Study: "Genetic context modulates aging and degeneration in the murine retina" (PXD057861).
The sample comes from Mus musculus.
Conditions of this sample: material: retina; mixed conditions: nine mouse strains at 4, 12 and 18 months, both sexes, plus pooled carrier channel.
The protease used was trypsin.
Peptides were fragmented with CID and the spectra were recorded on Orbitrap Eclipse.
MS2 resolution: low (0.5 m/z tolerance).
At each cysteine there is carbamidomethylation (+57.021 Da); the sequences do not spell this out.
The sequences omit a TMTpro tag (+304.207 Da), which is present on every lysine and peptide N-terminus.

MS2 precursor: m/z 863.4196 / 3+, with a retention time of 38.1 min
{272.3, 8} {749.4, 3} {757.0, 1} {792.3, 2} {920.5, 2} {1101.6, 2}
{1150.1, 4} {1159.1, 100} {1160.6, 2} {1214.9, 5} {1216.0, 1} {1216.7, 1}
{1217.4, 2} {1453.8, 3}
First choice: EEADN[Deamidated]SKEAEGTTTEDPR (85%)
PTMs: deamidation on N5
Chemical formula: C93[13C]14H172N24[15N]4O45
Calculated monoisotopic mass: 2587.2382 Da
Precursor mass error: -0.5 ppm
Intensity explained: 86%
Protein: Protein MGARP (Mgarp, Q8VI64)
Protein positions: 225-242
Peak annotations: 272.3 y2, 749.4 b4, 792.3 b9++, 1150.1 b16-H2O++, 1159.1 b16++